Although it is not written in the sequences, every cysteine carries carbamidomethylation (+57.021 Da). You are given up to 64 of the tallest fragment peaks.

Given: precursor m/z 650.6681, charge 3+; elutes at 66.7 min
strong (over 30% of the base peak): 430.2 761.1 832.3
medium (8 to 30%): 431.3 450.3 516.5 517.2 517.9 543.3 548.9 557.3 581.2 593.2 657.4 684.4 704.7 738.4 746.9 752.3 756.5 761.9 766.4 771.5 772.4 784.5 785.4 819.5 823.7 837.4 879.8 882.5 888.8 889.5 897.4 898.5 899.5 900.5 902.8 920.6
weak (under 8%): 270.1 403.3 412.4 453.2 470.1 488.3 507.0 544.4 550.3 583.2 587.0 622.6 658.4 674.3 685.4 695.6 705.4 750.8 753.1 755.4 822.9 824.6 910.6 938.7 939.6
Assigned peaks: y(4) 430.2 | y(5) +L 543.3 | y(6) +N 657.4 | y(7) +N 771.5 | y(8) +Q 899.5 | y(8)^2 450.3 | y(10)^2 +TL 557.3 | y(11)^2 +A 593.2 | y(15)^2 832.3 | b(7) 766.4 | b(8) +A 837.4 | b(13)^2 704.7 | b(14)^2 +L 761.1 | b(17)^2 +PGE 902.8 | y(8)-17 882.5 | b(3)-18 270.1 | b(10)-18^2 517.2 | y(4)+i 431.3 | y(5)+i 544.4 | y(7)+i 772.4
Peptide: SSIYDSLATLQNNLPGEK
Confidence: 0.99
Mods: none
Monoisotopic mass: 1948.9742 Da
Explained intensity: 53%
Cleavages seen: 9 of 17
From protein: Glyceraldehyde-3-phosphate dehydrogenase (gapC, Q43311)
Location: 307-324
Order not shown by the fragments: S1-I3, Y4-L7, T9-L10, P15-E17

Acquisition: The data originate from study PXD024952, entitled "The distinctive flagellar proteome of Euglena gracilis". The sample originates from Euglena gracilis. Sample conditions: strain: Z1; medium: Hutner's medium; material: flagellar fraction. Enzyme used for proteolysis: trypsin. Spectra were acquired by CID fragmentation; the instrument was LTQ Orbitrap Velos. Fragment masses are of low resolution, good to about 0.5 m/z.